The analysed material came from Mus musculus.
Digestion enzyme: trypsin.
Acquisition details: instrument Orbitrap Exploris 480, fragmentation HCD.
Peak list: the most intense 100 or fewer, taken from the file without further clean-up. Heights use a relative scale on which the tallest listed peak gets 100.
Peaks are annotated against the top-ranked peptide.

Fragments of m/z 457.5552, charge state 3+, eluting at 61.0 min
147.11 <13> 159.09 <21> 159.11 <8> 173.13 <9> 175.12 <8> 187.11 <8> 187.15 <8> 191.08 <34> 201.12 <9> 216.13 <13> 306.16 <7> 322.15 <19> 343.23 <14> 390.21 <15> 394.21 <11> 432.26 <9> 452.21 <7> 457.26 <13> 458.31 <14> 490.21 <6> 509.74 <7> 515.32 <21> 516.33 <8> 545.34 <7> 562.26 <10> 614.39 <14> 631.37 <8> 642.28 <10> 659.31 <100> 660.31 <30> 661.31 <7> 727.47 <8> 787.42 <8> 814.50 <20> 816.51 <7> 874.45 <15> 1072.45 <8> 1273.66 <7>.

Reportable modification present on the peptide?
No modification to report.

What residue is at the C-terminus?
Arginine, R.

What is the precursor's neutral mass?
With 1.00728 as the proton mass, (m/z − 1.00728) × 3 = 1369.644 Da.

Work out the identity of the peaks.
159.09 = imm(W); 175.12 = y1; 216.13 = SK internal; 322.15 = a2; 390.21 = y3; 394.21 = y7 2+; 562.26 = y5; 642.28 = y6-NH3; 659.31 = y6; 660.31 = y6 M+1; 661.31 = y6 M+2; 787.42 = y7; 874.45 = y8

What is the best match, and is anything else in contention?
1. YWFSKPGDQSR (high)

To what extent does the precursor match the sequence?
Expected m/z 457.5544; deviation +1.7 ppm.

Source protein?
Lipase maturation factor 2 (Lmf2, Q8C3X8), residues 563 to 573.

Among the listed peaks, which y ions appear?
y1, y3, y5, y6, y7 and y8.